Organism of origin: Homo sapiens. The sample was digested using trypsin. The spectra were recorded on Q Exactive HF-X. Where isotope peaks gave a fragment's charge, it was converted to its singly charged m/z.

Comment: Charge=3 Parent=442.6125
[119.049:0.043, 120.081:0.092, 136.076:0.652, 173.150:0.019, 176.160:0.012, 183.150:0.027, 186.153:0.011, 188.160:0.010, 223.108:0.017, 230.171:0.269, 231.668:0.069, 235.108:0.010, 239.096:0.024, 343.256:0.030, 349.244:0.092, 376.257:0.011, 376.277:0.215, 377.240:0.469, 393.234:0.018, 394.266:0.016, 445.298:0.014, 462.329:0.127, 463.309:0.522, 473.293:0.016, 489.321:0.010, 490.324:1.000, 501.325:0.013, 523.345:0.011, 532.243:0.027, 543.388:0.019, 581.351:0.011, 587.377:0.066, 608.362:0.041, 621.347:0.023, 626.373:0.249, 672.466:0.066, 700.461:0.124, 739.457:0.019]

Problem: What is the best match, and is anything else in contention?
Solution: [+229.1629]-FIPLYSK[+229.1629], probability 99%

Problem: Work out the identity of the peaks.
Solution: y1 at 376.277, y2 at 463.309, y3 at 626.373, y4 at 739.457, b1 at 377.240, b2 at 490.324, b3 at 587.377, b4 at 700.461, y2-H2O at 445.298, y3-H2O at 608.362, a1 at 349.244, a2 at 462.329, a4 at 672.466, immonium F at 120.081, immonium Y at 136.076, cleaved tag at 230.171